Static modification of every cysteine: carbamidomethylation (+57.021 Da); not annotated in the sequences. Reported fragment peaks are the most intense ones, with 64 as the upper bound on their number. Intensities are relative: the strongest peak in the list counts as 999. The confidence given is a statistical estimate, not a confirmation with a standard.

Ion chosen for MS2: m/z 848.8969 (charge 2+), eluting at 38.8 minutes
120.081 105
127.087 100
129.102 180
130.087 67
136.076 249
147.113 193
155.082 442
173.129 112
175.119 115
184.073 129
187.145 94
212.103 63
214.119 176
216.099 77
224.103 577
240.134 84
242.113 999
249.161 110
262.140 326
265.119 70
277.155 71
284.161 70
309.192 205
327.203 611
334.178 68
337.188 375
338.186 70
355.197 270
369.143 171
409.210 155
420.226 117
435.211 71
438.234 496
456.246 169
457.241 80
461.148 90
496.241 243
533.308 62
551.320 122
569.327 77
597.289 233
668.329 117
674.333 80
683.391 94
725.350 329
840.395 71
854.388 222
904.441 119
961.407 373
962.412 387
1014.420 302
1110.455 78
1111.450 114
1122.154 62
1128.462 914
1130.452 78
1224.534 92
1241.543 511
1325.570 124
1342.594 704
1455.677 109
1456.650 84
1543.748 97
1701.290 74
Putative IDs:
- PGSITINCEGATSFDK (99%)
PTMs: only the fixed ones | Monoisotopic mass: 1695.7774 Da | Mass error: +1.1 ppm | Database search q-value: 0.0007 | Neutral mass: 1695.779 Da
Fragment annotation: imm F 120.081 | a2 127.087 | y1-H2O 129.102 | y1-NH3 130.087 | y1 147.113 | b2 155.082 | a3 214.119 | b3-H2O 224.103 | b3 242.113 | y2 262.140 | a4 327.203 | b4-H2O 337.188 | b4 355.197 | y3 409.210 | b5-H2O 438.234 | b5 456.246 | int(NCEG) 461.148 | y4 496.241 | b6-H2O 551.320 | b6 569.327 | y5 597.289 | y6 668.329 | y7 725.350 | y8 854.388 | y9 1014.420 | y10-H2O 1110.455 | y10 1128.462 | y11 1241.543 | y12-NH3 1325.570 | y12 1342.594 | y13 1455.677

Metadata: Proteolysis: trypsin. Fragmentation technique: HCD.